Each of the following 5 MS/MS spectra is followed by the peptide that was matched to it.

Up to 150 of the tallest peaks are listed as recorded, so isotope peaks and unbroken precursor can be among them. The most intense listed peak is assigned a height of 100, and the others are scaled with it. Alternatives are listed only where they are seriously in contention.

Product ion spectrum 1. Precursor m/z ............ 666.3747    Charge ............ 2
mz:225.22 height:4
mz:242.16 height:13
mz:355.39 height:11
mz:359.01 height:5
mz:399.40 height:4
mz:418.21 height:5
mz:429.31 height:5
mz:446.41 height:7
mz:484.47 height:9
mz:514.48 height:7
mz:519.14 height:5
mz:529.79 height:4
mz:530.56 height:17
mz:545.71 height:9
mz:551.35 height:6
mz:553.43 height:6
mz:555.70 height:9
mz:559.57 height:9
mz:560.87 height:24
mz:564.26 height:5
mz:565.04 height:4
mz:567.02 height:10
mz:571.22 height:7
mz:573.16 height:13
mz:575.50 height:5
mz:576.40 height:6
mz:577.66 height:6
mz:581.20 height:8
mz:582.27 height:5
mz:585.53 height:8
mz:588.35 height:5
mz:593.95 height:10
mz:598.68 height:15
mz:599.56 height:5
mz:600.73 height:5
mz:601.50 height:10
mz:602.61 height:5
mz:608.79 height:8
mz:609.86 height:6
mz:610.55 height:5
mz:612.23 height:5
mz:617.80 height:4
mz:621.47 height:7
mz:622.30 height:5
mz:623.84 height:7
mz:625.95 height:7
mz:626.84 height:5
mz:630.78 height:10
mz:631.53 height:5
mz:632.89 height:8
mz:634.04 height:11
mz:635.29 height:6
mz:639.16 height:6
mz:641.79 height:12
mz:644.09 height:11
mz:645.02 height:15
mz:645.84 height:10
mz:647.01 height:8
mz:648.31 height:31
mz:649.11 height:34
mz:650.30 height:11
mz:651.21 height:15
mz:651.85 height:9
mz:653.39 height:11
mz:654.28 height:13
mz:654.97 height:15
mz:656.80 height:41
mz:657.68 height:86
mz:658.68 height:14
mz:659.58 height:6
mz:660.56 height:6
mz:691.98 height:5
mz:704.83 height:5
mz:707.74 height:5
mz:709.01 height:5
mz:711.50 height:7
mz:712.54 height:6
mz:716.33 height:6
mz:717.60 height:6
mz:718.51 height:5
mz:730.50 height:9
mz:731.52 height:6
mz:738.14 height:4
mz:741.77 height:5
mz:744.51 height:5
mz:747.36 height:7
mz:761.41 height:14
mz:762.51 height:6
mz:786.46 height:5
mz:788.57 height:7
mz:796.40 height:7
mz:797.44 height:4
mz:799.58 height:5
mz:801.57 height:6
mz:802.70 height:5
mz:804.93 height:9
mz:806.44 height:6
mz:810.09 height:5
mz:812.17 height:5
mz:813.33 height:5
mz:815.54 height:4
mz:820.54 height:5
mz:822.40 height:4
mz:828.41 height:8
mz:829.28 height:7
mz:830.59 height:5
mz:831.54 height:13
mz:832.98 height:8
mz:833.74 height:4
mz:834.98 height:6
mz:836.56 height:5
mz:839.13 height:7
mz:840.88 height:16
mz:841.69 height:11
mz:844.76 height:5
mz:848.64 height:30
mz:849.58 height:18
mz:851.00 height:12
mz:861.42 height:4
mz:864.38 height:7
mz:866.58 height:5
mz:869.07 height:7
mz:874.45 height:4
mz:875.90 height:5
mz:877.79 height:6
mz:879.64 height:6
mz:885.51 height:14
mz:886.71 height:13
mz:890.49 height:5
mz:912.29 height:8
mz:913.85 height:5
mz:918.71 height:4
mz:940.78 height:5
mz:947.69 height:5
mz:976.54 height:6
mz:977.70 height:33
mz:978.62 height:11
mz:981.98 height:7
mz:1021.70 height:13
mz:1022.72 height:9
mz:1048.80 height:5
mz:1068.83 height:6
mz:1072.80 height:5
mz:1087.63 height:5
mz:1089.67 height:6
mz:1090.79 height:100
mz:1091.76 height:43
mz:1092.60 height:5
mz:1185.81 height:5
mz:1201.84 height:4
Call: LQLESTDVSIVK
Match confidence: high
Peaks accounted for:
  446.41 y4
  545.71 y5
  660.56 y6
  761.41 y7
  848.64 y8
  977.70 y9
  1090.79 y10
  242.16 b2
  355.39 b3
  484.47 b4
  1185.81 b11
  830.59 y8-H2O
  831.54 y8-NH3
  225.22 b2-NH3
  553.43 b5-H2O
  657.68 p-H2O++
  762.51 y7 iso1
  849.58 y8 iso1
  978.62 y9 iso1
  1091.76 y10 iso1

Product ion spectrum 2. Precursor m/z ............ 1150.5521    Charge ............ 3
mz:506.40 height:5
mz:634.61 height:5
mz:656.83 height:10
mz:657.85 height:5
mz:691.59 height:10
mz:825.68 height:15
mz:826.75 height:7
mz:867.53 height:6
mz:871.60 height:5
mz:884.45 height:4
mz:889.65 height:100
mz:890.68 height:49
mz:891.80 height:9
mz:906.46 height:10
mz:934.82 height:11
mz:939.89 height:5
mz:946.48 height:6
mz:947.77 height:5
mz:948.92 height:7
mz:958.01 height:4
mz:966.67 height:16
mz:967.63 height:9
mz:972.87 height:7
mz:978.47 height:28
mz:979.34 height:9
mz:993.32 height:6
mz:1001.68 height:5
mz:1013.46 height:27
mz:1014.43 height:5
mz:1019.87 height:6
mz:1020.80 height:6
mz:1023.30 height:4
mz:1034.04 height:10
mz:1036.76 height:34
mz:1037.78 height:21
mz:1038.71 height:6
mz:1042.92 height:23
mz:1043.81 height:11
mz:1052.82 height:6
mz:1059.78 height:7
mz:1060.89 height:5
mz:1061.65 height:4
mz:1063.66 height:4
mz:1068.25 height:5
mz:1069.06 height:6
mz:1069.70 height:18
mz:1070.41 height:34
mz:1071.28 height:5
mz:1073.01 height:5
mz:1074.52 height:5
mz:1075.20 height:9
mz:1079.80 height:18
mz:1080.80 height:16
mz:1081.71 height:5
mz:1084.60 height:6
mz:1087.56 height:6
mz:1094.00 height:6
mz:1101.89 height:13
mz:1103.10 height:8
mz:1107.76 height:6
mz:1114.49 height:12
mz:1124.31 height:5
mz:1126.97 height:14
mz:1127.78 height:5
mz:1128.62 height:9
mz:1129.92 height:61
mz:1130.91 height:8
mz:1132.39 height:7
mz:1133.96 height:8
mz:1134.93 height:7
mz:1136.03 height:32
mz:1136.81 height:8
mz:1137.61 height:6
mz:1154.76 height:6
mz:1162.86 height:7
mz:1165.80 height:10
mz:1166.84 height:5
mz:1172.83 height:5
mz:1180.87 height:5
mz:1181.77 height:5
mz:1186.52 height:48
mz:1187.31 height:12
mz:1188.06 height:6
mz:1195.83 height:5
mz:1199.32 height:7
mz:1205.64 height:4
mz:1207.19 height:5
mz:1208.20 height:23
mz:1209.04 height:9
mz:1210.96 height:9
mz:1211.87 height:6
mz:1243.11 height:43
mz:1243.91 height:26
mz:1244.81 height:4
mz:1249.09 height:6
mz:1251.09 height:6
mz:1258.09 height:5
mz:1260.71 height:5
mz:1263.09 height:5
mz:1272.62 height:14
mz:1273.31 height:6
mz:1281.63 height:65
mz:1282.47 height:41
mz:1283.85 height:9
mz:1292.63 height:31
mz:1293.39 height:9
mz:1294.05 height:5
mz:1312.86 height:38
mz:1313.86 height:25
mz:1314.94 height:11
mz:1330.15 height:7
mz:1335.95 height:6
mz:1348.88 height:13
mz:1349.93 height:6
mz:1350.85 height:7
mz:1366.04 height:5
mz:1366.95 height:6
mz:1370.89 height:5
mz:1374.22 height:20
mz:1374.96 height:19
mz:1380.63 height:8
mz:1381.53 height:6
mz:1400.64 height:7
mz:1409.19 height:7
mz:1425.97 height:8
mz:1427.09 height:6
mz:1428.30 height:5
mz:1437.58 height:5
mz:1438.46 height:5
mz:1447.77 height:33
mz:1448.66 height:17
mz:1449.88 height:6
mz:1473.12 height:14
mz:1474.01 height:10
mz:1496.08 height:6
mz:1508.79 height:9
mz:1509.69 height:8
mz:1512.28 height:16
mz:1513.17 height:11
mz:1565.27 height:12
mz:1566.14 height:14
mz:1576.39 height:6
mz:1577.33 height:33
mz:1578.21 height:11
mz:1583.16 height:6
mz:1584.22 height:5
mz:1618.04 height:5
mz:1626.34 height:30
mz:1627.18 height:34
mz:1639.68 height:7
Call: AQVEEFYVITWESGKEQIFEM(ox)PTGGAAIM(ox)R
Match confidence: high
Peaks accounted for:
  506.40 y4
  634.61 y6
  691.59 y7
  889.65 y9
  1036.76 y10
  1165.80 y11
  1312.86 y12
  1425.97 y13
  934.82 y17++
  978.47 y18++
  1042.92 y19++
  1186.52 y21++
  1292.63 y23++
  867.53 b7
  966.67 b8
  1079.80 b9
  1180.87 b10
  1366.95 b11
  1013.46 b17++
  1069.70 b18++
  1380.63 b23++
  1473.12 b26++
  1348.88 b11-H2O
  890.68 y9 iso1
  967.63 b8 iso1
  1037.78 y10 iso1
  1166.84 y11 iso1
  1313.86 y12 iso1
  1427.09 y13 iso1

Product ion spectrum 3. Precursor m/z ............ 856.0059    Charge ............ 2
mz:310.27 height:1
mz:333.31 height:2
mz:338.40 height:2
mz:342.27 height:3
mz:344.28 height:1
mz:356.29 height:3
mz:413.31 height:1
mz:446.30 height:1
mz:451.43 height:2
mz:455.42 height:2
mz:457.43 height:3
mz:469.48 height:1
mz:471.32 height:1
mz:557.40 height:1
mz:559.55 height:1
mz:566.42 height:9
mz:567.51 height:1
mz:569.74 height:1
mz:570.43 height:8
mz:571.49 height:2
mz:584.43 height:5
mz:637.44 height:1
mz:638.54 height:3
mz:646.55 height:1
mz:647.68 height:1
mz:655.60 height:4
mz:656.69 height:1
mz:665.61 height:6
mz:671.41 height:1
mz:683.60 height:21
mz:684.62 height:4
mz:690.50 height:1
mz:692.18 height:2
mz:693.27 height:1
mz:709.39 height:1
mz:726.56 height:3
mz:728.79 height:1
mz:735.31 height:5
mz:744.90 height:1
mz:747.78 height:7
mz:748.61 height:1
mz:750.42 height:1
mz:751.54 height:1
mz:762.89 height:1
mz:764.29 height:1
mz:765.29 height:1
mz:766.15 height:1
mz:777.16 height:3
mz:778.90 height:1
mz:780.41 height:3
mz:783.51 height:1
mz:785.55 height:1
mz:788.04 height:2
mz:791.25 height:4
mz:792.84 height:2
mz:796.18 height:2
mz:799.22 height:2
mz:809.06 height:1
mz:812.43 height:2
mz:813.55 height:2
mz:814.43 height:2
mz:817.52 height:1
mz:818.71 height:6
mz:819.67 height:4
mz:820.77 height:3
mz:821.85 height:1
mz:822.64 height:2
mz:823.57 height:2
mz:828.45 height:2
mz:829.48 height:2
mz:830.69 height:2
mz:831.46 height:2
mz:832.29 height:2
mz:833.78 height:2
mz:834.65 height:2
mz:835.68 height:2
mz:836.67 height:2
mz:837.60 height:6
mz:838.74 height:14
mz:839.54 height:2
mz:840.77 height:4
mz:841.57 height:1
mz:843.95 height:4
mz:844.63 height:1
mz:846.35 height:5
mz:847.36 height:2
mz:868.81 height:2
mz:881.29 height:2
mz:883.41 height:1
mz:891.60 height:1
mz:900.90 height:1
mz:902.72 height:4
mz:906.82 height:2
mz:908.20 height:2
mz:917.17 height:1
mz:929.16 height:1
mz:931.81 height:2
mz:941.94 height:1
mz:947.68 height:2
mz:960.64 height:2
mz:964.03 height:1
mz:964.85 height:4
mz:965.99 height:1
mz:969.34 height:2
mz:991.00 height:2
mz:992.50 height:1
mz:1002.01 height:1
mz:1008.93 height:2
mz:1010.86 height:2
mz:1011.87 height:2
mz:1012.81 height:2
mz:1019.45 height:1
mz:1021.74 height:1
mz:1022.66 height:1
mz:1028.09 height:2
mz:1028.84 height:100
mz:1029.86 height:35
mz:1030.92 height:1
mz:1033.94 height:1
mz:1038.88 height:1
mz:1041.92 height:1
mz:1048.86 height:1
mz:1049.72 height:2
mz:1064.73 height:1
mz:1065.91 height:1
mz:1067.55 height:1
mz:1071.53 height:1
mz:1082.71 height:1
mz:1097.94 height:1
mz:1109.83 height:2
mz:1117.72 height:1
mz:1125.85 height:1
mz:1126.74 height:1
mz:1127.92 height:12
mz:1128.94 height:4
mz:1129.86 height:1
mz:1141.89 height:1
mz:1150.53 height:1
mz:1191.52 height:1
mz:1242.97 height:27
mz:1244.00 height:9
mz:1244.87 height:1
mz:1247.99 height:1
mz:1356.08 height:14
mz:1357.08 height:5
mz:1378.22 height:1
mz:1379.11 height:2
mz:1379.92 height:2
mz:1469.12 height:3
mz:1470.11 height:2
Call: EIIIDVPLATSLIWK
Match confidence: high
Peaks accounted for:
  333.31 y2
  747.78 y6
  818.71 y7
  1028.84 y9
  1127.92 y10
  1242.97 y11
  1356.08 y12
  1469.12 y13
  735.31 y13++
  356.29 b3
  584.43 b5
  683.60 b6
  964.85 b9
  1379.11 b13
  1010.86 y9-H2O
  566.42 b5-H2O
  665.61 b6-H2O
  655.60 a6
  567.51 b5-H2O iso1
  684.62 b6 iso1
  748.61 y6 iso1
  965.99 b9 iso1
  1029.86 y9 iso1
  1128.94 y10 iso1
  1244.00 y11 iso1
  1357.08 y12 iso1
  1379.92 b13 iso1
  1470.11 y13 iso1

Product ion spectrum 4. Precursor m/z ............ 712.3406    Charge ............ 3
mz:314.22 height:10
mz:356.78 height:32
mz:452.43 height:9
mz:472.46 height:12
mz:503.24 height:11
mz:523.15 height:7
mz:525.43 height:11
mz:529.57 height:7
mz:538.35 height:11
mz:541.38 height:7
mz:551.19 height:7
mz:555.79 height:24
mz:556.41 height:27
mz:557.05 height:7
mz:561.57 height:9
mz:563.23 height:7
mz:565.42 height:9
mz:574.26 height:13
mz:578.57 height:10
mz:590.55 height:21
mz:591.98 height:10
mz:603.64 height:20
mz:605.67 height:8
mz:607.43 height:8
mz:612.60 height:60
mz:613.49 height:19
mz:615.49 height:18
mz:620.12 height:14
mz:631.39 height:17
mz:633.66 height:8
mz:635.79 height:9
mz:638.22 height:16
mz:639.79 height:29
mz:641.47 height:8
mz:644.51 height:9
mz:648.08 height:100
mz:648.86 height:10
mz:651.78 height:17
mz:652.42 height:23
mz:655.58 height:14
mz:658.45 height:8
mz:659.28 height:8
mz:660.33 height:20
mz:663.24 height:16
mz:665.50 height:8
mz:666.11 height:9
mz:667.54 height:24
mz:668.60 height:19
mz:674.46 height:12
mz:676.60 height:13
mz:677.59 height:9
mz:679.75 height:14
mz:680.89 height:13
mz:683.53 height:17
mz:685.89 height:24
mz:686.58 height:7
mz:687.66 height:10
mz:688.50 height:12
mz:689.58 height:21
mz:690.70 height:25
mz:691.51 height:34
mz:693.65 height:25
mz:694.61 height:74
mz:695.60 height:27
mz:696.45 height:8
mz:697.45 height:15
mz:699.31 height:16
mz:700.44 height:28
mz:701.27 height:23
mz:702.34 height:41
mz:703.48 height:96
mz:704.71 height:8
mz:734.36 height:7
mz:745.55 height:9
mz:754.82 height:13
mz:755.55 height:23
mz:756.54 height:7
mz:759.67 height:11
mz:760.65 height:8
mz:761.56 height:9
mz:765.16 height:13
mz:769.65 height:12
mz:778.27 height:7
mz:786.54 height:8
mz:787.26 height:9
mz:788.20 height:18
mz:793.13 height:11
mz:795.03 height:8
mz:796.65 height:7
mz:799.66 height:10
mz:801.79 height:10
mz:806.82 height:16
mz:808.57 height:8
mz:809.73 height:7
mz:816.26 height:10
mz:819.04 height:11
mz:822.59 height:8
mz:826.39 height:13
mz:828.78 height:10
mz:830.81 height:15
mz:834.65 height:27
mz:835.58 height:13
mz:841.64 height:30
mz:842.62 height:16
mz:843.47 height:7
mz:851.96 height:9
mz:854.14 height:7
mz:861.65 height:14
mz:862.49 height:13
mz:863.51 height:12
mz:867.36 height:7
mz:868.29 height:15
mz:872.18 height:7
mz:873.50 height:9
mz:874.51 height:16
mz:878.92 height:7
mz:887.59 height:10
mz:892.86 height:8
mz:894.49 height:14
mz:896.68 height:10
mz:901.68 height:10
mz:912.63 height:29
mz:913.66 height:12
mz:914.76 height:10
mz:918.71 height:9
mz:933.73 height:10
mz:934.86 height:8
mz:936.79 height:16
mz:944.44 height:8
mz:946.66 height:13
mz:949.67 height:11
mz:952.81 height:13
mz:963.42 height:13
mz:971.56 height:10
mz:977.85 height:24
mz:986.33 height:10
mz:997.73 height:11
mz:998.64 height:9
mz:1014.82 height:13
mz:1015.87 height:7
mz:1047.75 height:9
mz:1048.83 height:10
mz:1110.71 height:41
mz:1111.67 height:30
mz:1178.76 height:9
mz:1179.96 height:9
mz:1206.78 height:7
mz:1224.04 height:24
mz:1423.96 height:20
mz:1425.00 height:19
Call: WDQEFQYLLAEPPVEDR
Match confidence: fairly high
Peaks accounted for:
  615.49 y5
  356.78 y6++
  841.64 y7
  912.63 y8
  651.78 y11++
  1110.71 b8
  612.60 b9++
  648.08 b10++
  541.38 b4-H2O
  688.50 b5-H2O
  1206.78 b9-NH3
  703.48 b11-H2O++
  842.62 y7 iso1
  913.66 y8 iso1
  1111.67 b8 iso1

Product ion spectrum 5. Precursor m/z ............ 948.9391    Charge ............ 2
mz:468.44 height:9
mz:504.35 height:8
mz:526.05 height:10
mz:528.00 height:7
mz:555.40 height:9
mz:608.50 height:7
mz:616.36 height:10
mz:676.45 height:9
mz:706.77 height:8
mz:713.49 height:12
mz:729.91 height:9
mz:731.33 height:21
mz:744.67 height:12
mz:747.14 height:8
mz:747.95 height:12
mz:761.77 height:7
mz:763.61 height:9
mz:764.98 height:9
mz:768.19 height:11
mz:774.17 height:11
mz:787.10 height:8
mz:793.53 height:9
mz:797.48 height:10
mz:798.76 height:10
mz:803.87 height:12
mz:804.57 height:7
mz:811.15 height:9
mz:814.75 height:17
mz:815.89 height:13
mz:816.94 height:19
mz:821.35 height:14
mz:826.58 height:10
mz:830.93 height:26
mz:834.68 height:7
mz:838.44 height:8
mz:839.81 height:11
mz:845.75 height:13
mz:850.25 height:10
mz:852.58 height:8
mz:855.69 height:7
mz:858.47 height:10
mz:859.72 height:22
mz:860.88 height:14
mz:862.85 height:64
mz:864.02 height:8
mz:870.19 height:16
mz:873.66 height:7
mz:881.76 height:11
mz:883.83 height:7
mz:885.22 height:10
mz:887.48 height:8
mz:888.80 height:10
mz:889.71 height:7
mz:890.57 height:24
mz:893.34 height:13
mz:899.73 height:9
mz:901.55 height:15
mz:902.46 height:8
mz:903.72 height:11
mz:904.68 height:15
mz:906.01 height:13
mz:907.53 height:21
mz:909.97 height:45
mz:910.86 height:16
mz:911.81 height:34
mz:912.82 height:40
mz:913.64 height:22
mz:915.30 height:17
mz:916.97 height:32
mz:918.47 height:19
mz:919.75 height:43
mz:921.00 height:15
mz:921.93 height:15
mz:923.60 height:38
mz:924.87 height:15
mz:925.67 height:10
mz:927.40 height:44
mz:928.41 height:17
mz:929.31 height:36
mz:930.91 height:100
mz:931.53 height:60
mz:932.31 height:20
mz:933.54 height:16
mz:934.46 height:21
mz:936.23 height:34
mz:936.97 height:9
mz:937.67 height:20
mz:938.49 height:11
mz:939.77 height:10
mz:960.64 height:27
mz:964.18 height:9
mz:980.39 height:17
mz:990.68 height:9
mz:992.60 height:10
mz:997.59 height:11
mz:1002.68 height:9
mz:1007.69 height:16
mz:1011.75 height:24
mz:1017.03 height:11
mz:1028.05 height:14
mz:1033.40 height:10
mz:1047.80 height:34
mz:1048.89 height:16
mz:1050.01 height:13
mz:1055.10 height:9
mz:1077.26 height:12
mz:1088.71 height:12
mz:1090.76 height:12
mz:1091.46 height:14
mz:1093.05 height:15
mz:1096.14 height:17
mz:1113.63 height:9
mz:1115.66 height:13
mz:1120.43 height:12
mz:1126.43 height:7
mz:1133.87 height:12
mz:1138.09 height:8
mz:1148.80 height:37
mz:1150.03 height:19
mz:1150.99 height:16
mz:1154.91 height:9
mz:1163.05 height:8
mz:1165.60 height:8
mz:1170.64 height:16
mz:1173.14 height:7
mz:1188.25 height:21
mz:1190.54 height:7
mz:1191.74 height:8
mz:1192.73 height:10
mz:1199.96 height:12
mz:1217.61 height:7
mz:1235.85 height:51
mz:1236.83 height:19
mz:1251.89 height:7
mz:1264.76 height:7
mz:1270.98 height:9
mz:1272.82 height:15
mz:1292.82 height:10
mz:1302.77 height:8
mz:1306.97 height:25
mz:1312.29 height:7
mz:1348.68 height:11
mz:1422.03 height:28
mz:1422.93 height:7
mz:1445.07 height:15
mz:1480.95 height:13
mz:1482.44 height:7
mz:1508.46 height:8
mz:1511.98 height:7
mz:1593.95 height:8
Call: SASTEDASTSTDDLVIER
Match confidence: high
Peaks accounted for:
  744.67 y6
  859.72 y7
  960.64 y8
  1047.80 y9
  1148.80 y10
  1235.85 y11
  1306.97 y12
  1422.03 y13
  937.67 b10
  1480.95 b15
  1593.95 b16
  860.88 y7 iso1
  938.49 b10 iso1
  1048.89 y9 iso1
  1236.83 y11 iso1
  1422.93 y13 iso1

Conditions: The sample under study is from Selaginella moellendorffii. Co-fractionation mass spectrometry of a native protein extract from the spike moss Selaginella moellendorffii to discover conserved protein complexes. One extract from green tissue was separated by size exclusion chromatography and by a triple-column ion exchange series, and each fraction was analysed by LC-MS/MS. Cleavage enzyme: trypsin. The peptides were measured on Orbitrap Fusion Lumos. Low-resolution MS/MS; allow 0.5 m/z on fragment masses.